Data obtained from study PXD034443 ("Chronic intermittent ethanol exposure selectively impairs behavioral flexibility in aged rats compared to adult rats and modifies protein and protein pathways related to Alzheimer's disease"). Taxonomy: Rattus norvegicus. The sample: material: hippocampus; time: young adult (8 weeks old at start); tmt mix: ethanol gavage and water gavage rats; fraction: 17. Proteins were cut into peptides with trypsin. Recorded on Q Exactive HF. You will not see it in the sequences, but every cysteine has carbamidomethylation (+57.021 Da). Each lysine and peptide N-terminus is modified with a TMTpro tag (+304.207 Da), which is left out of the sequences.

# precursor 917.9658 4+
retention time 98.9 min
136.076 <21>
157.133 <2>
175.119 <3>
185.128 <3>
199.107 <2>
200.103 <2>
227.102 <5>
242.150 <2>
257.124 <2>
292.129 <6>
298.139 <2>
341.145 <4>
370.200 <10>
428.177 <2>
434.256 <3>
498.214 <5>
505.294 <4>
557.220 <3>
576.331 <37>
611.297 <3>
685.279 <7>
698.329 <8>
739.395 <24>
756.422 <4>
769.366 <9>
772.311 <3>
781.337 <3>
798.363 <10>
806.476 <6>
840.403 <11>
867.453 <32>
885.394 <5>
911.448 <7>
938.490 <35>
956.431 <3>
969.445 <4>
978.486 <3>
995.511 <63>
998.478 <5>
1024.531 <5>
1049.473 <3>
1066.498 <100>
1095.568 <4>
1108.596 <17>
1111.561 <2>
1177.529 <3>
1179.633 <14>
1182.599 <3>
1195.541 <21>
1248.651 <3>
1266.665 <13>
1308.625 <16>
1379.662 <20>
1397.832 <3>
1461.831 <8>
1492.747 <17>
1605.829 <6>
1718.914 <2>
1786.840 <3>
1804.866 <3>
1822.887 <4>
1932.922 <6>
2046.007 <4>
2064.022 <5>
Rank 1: EAAYQAGLASPENSEQLIIALEPEAASIYCR, probability 0.99
PTMs: only the fixed ones
Formula: C154[13C]7H255N39[15N]2O54S
Error: -0.6 ppm
Matched intensity: 87%
Bonds covered: 25 of 30
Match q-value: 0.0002
From protein: Heat shock 70 kDa protein 12A (Hspa12a, A0A8I6A691)
Taxon: Rattus norvegicus
Residues whose order the peaks leave open: P11-E12, N13-E15, Y29-C30
Annotated peaks:
* 136.076 = Imm-Y
* 157.133 = int. LA-CO
* 175.119 = y(1)
* 185.128 = int. LA
* 199.107 = int. PE-CO
* 200.103 = int. QA
* 227.102 = int. PE
* 242.150 = int. QL
* 257.124 = int. QAG
* 292.129 = int. YQ
* 298.139 = int. PEA
* 341.145 = int. PEN
* 428.177 = int. SPEN
* 434.256 = b(1)
* 498.214 = y(3)
* 505.294 = b(2)
* 557.220 = int. PENSE
* 576.331 = b(3)
* 611.297 = y(4)
* 685.279 = int. PENSEQ
* 698.329 = y(5)
* 739.395 = b(4)
* 769.366 = y(6)
* 840.403 = y(7)
* 867.453 = b(5)
* 938.490 = b(6)
* 969.445 = y(8)
* 978.486 = b(7)-NH3
* 995.511 = b(7)
* 1049.473 = y(9)-NH3
* 1066.498 = y(9)
* 1108.596 = b(8)
* 1177.529 = y(10)-H2O
* 1179.633 = b(9)
* 1195.541 = y(10)
* 1248.651 = b(10)-H2O
* 1266.665 = b(10)
* 1308.625 = y(11)
* 1379.662 = y(12)
* 1492.747 = b(12)
* 1605.829 = y(14)
* 1718.914 = y(15)
* 1804.866 = b(15)-H2O
* 1822.887 = b(15)
* 1932.922 = b(16)-H2O
* 2046.007 = b(17)-H2O
* 2064.022 = b(17)